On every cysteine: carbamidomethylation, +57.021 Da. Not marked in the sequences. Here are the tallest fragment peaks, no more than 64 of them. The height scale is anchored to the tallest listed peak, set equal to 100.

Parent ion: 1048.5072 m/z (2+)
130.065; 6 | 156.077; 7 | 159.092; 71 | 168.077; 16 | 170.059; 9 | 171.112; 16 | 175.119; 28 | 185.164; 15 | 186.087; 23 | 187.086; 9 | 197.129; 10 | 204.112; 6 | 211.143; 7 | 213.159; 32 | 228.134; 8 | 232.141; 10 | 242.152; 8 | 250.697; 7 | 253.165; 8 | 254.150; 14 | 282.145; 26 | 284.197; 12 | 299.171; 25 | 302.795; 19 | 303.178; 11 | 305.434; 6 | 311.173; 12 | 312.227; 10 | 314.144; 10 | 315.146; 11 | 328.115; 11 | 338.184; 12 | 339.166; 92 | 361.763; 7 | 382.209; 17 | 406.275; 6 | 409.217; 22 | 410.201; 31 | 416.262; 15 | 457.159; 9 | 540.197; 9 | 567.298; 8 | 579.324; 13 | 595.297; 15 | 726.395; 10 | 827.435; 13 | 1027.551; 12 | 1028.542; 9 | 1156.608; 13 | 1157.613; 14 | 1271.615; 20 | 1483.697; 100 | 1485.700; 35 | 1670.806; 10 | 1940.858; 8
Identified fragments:
* 175.12 = y1
* 232.14 = y2
* 303.18 = y3
* 416.26 = y4
* 579.32 = y5
* 726.40 = y6
* 827.44 = y7
* 1027.55 = y9
* 1156.61 = y10
* 1271.62 = y11
* 1483.70 = y13
* 186.09 = b2
* 299.17 = b3
* 168.08 = b2-H2O
* 282.15 = b3-NH3
* 338.18 = b4-H2O
* 339.17 = b4-NH3
* 409.22 = b5-H2O
* 410.20 = b5-NH3
* 595.30 = b6-H2O
* 171.11 = int. GI
* 228.13 = int. GIG
* 242.15 = int. IGA
* 315.15 = int. GAW
* 328.12 = int. PDD
* 457.16 = int. PDDE
* 159.09 = immonium W
* 1157.61 = y10 13C
Hits:
1. QGIGAWPDDETVTFYLAGR 99%
Mods: none
Calculated monoisotopic mass: 2095.0011 Da
Backbone bonds with an ion: 13 of 18
From protein: N-acetylmuramoyl-L-alanine amidase (PMI1600, B4EYB4)

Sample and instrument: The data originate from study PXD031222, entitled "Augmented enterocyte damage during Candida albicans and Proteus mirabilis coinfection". Species in the dataset: Candida albicans and Proteus mirabilis HI4320. Protease used: trypsin. Measurements were performed with Q Exactive HF as the instrument.